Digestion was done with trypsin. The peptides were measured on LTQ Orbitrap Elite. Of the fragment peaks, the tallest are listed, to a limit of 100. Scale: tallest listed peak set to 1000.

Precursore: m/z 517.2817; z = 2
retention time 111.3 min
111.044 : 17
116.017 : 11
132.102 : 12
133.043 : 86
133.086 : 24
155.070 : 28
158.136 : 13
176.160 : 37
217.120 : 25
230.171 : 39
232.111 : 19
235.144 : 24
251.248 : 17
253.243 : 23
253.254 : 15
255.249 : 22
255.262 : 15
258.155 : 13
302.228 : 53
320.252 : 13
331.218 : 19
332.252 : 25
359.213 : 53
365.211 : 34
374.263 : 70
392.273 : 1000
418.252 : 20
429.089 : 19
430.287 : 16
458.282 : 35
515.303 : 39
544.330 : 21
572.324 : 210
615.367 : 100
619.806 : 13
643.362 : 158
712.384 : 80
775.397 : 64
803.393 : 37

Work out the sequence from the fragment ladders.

The neutral mass is 1032.549 Da for the 2+ precursor at m/z 517.2817.

b series, N-terminal residue first, counted from a proton (1.007):
b1 359.213: +358.206 = E with the terminal +229.16
b2 458.282: +99.069 = V
b3 515.303: +57.021 = G
b4 572.324: +57.021 = G
b5 643.362: +71.038 = A
b6 803.393: +160.031 = C(+57.02)
Gap between the last b ion and the whole peptide (MH+, less water): 212.15 = maybe L/I + V; order not shown

What the steps support is [TMT6plex]-EVGGAC[Carbamidomethyl]{212.15}; they leave the rest open.

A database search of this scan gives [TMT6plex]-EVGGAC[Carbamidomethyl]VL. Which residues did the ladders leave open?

Gap 212.15 -> VL (212.152)
Calculated mass 1032.548 Da; observed 1032.549 Da.

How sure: very high, 99%
Labelled peaks:
132.102	y1 +L
359.213	b1 +[TMT6plex]-E
458.282	b2 +V
515.303	b3 +G
572.324	b4 +G
643.362	b5 +A
803.393	b6 +C[Carbamidomethyl]
331.218	a1
430.287	a2
544.330	a4
615.367	a5
775.397	a6
133.043	imm C(cam)
230.171	cleaved tag